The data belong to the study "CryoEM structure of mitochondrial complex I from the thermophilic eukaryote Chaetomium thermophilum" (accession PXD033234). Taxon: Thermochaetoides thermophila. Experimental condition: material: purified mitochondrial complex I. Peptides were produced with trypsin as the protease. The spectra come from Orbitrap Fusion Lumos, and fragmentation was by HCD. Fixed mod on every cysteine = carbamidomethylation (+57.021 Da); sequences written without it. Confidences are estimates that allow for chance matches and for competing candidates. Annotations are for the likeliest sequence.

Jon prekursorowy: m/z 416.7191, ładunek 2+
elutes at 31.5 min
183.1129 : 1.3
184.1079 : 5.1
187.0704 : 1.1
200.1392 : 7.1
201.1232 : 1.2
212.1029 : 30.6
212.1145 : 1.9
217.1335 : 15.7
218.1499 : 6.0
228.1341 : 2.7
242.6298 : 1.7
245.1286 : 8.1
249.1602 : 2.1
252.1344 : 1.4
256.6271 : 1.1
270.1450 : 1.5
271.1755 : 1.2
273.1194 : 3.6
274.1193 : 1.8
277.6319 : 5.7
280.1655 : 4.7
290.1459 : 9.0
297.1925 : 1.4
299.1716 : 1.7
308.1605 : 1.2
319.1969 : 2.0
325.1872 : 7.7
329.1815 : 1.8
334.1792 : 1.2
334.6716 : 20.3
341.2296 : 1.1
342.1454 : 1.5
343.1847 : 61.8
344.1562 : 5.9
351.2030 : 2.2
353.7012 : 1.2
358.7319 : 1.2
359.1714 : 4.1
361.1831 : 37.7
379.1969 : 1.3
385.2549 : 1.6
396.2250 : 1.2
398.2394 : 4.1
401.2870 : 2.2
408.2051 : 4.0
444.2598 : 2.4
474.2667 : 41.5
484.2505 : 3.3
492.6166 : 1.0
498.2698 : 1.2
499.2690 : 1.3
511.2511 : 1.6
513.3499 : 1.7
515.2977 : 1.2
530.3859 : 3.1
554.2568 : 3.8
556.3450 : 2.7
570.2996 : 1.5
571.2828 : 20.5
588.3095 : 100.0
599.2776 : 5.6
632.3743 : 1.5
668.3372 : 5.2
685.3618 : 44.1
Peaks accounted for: 290.1459 y(2) | 361.1831 y(3) | 474.2667 y(4) | 588.3095 y(5) | 685.3618 y(6) | 343.1847 y(6)^2 | 245.1286 b(2) | 359.1714 b(3) | 273.1194 y(2)-NH3 | 344.1562 y(3)-NH3 | 570.2996 y(5)-H2O | 571.2828 y(5)-NH3 | 668.3372 y(6)-NH3 | 334.1792 y(6)-H2O^2 | 334.6716 y(6)-NH3^2 | 342.1454 b(3)-NH3 | 217.1335 a(2) | 408.2051 precursor-NH3^2 | 184.1079 int(PN-CO) | 187.0704 int(AD) | 200.1392 int(NI-CO) | 212.1029 int(PN) | 228.1341 int(NI) | 299.1716 int(NIA) | 325.1872 int(PNI) | 396.2250 int(PNIA) | 511.2511 int(PNIAD)
Top hit: FPNIADR, 0.99
Mods: none
Molecular formula: C37H57N11O11
Theoretical neutral mass: 831.4239 Da
Share of listed intensity explained: 85%
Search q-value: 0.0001
Organism: Chaetomium thermophilum
Measured neutral mass: 831.424 Da